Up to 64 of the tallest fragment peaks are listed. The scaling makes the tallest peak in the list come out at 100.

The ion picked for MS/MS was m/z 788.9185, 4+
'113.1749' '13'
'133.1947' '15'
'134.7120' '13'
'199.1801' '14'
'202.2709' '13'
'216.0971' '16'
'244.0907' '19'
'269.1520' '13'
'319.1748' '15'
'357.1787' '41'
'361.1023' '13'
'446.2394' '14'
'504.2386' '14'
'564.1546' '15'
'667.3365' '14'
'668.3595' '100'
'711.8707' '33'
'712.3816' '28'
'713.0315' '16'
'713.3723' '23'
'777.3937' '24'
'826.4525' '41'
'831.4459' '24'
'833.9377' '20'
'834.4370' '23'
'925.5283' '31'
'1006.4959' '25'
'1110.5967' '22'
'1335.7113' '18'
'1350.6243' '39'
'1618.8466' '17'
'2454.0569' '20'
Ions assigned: 319.1748 y3 +SGR | 713.3723 y7 | 826.4525 y8 +L | 925.5283 y9 +V | 1110.5967 y11 +GQ | 1335.7113 y13 +PQ | 668.3595 y13(2+) | 711.8707 y14(2+) +S | 777.3937 y15(2+) +M | 833.9377 y16(2+) +L | 244.0907 b2 +NE | 357.1787 b3 +L | 504.2386 b4 +F | 269.1520 y5-H2O(2+) | 216.0971 a2 | 834.4370 y16(2+) isotope
Candidate peptides:
1. NELFLDVLESVNLLMSPQGQVLSAHVSGR (90%)
Mods: none
Precursor mass error: +3.6 ppm
Bond coverage: 12 of 28
Protein's organism: Rattus norvegicus
Order taken from the database: N1-E2, L5-L13, P17-Q18, G19-Q20, S23-V26, S27-R29

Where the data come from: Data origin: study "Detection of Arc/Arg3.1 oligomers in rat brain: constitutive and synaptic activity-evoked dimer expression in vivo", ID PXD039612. Sample species: Rattus norvegicus. Digested with trypsin. Instrument: Orbitrap Exploris 480, HCD.